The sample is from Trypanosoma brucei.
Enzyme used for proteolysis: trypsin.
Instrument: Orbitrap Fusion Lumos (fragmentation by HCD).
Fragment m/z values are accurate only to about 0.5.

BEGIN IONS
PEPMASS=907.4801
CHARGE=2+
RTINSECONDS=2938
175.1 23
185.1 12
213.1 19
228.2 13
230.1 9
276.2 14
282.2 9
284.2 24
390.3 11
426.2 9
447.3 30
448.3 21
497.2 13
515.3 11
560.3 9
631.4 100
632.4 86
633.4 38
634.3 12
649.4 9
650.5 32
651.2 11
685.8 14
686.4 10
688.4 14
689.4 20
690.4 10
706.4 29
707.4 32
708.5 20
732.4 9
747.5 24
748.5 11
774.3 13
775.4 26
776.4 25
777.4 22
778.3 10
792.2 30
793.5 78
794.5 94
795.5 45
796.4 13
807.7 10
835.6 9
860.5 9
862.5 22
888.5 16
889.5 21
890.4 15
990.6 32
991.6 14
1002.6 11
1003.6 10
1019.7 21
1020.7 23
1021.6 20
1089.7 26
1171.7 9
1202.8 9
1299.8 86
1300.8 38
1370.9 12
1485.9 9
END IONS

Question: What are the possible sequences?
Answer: SGSPDAPLVQDFTRPVK
P(correct): 99%
Alternatives: nothing close

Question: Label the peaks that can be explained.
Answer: 747.5 [y_6+], 862.5 [y_7+], 990.6 [y_8+], 1089.7 [y_9+], 1202.8 [y_10+], 1299.8 [y_11+], 650.5 [y_11++], 1370.9 [y_12+], 1485.9 [y_13+], 792.2 [y_14++], 835.6 [y_15++], 515.3 [b_6+], 228.2 [y_2-H2O+], 426.2 [b_5-H2O+], 497.2 [b_6-H2O+], 707.4 [b_8-H2O+], 748.5 [y_6+ iso1], 991.6 [y_8+ iso1], 1300.8 [y_11+ iso1]

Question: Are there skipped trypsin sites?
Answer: There are none.

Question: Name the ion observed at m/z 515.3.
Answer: The ion at m/z 515.3 is b_6+, corresponding to the first 6 residues (SGSPDA), charge 1+.

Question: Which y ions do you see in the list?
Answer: y6, y7, y8, y9, y10, y11, y12, y13, y14 and y15.

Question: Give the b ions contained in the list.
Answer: b6.